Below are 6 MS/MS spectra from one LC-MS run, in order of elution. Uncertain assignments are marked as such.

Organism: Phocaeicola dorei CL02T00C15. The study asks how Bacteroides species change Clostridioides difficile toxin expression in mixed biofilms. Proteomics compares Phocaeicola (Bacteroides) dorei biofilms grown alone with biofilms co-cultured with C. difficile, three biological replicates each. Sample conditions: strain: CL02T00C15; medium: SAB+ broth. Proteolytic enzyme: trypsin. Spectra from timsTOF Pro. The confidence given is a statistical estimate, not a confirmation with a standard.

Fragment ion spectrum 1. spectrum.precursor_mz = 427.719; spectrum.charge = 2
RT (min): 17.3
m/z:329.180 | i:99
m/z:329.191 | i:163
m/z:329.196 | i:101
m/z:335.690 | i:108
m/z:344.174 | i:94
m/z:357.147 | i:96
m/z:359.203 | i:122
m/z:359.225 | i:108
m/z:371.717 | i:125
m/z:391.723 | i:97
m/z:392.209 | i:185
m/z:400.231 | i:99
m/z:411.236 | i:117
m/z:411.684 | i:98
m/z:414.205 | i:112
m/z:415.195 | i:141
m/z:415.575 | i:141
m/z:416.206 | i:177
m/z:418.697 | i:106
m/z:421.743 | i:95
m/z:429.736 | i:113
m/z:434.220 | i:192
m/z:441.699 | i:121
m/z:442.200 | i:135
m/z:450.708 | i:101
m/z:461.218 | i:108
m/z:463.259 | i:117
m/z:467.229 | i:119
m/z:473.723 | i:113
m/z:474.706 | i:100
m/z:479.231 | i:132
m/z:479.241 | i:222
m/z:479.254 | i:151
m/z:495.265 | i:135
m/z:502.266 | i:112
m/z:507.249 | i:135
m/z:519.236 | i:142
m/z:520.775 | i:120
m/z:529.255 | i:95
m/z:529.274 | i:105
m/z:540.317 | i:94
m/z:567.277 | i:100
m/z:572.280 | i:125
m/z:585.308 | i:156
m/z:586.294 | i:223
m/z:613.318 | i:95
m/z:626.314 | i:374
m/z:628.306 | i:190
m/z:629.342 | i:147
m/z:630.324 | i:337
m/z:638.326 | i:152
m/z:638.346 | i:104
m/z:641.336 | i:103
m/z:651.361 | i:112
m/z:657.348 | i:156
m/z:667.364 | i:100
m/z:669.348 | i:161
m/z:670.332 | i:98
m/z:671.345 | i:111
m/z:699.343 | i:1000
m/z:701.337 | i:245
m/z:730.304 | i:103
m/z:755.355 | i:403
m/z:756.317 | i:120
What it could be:
1. VEYASGTK (80%)
Explained peaks: y7 755.355, y6 626.314, y4 392.209, y5 463.259

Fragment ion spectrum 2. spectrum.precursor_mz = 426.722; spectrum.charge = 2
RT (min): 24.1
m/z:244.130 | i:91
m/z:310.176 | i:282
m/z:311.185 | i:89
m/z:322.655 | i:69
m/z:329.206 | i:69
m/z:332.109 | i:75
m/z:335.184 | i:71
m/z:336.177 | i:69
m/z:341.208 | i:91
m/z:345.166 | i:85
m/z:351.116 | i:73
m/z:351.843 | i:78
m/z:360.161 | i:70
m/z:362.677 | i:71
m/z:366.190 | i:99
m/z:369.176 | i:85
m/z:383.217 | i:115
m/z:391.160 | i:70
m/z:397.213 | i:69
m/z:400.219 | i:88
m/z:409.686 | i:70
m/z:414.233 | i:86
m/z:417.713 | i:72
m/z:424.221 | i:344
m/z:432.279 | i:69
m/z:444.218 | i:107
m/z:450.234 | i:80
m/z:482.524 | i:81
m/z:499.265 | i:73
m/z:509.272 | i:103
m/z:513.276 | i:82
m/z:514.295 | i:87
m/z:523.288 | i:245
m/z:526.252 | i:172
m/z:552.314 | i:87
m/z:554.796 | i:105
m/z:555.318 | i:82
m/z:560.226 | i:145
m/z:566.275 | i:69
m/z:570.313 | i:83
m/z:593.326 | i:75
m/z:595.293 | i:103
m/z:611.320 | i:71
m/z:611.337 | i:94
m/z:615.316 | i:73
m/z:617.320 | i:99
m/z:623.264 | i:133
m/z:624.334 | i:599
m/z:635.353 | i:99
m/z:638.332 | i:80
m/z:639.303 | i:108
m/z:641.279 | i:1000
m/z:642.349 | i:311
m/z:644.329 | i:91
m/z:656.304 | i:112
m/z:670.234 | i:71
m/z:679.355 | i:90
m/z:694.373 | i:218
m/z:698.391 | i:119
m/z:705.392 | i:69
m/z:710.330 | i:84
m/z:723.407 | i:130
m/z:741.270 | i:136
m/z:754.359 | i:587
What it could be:
1. EVTVNYK (85%)
Explained peaks: y5 624.334, y3 424.221, y2 310.176, y4 523.288, b5-NH3 526.252, y6 723.407, VTVN internal 414.233, y6-H2O 705.392

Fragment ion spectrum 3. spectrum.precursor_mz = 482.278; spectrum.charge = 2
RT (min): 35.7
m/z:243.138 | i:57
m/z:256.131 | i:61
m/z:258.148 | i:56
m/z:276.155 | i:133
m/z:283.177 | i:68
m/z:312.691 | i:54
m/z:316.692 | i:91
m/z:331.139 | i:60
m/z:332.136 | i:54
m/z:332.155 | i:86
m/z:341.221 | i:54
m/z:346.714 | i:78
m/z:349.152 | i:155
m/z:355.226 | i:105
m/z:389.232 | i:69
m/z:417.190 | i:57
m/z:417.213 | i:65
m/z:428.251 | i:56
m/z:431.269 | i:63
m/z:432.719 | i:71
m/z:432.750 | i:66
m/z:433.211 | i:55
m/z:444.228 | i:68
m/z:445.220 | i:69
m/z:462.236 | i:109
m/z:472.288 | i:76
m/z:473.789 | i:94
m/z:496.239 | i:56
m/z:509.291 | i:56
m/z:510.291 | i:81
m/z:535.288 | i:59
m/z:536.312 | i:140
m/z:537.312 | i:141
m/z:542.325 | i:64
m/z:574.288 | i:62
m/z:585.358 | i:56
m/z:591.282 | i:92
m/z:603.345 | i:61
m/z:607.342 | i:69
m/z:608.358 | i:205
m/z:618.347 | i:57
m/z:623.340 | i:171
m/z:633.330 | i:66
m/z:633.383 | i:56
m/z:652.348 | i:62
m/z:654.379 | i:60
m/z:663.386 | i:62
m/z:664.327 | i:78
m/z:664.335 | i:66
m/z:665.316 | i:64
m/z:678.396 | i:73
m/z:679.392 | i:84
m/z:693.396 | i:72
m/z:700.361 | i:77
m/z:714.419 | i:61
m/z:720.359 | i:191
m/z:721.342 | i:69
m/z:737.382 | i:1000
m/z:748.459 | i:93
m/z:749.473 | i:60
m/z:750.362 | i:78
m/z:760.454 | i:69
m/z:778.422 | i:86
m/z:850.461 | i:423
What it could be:
1. IINSFIEK (90%)
Explained peaks: y6 737.382, y7 850.461, y6-NH3 720.359, y5 623.340, NSF internal 349.152, y4 536.312, y2 276.155, INSF internal 462.236, NSF-H2O internal 331.139, y2-H2O 258.148, b4 428.251, b3 341.221

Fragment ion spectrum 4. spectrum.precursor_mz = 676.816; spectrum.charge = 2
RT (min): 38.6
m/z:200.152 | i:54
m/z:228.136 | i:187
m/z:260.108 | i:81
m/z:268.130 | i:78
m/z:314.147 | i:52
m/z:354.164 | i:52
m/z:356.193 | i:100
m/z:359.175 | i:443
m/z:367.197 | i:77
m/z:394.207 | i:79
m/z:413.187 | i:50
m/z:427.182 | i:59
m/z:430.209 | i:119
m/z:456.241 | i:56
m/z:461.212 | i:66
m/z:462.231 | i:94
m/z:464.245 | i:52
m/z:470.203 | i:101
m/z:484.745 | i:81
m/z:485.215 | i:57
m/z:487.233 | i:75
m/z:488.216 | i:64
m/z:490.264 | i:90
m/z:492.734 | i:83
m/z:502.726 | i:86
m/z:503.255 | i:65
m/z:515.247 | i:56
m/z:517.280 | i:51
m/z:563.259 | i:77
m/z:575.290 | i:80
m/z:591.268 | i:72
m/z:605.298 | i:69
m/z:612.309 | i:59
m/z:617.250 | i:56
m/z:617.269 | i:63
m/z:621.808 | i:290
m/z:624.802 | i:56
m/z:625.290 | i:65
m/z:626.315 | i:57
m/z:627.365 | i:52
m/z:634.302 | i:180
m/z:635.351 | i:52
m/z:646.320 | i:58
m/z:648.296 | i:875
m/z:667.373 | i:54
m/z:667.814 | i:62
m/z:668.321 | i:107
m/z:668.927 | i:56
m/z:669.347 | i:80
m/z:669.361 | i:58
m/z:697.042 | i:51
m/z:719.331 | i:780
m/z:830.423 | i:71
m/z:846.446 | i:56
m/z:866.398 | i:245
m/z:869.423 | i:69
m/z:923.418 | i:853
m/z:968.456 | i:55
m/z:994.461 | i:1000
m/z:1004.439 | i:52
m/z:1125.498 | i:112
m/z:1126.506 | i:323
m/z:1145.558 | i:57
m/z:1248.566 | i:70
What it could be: no peptide assigned

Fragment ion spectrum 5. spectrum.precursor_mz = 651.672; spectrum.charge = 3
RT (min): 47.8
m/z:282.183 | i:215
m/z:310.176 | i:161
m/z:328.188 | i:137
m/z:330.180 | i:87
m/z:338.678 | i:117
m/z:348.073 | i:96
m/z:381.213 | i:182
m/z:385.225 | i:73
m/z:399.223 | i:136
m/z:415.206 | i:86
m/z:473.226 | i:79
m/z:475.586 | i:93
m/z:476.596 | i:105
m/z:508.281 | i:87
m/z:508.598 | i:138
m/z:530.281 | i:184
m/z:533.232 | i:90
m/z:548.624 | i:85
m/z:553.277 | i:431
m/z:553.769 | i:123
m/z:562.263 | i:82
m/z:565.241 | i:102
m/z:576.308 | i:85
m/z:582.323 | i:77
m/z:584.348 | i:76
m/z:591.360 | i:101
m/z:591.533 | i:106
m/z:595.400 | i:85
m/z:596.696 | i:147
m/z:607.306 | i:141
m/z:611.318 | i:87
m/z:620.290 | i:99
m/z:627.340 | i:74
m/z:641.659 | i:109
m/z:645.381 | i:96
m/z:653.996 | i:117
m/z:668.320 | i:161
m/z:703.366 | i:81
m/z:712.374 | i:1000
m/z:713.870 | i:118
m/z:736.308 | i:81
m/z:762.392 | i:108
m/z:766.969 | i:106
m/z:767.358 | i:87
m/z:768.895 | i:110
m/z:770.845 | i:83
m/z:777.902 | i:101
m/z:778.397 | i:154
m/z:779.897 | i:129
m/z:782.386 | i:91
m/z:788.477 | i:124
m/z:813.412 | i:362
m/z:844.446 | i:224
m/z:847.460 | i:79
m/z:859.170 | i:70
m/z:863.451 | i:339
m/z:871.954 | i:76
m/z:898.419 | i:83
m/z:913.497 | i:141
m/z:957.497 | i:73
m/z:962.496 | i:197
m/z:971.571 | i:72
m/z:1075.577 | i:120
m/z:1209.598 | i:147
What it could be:
1. EVVAMPIMTHPGIEMIGK (90%)
Explained peaks: y13^2+ 712.374, y15^2+ 813.412, b4-H2O 381.213, b3-H2O 310.176, y11^2+ 607.306, b3 328.188, b4 399.223, y14-H2O^2+ 768.895, y13-H2O^2+ 703.366, MPIM internal 473.226

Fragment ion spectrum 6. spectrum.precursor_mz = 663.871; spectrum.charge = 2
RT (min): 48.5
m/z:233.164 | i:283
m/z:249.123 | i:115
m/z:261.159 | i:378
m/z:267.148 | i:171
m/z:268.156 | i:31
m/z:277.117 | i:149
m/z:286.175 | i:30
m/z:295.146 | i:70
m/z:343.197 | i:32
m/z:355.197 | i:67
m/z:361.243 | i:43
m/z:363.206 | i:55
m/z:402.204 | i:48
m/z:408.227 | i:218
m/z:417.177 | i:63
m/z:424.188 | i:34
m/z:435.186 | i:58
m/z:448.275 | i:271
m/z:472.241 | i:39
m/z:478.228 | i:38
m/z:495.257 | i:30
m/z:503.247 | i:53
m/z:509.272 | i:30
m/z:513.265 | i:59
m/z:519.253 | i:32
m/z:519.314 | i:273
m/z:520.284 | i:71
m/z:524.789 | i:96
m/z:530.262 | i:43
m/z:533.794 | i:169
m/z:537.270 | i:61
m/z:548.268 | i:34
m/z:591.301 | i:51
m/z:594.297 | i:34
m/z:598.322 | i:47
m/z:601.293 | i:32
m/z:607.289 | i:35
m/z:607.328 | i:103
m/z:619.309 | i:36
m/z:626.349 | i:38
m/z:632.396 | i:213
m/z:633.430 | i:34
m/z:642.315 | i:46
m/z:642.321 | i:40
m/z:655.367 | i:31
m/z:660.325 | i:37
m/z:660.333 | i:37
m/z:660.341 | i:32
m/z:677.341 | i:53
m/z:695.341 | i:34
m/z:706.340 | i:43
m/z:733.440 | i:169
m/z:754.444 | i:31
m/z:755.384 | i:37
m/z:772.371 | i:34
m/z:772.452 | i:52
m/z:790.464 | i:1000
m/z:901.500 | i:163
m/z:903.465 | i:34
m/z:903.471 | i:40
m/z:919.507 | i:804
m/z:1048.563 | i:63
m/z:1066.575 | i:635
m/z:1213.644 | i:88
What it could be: no reliable match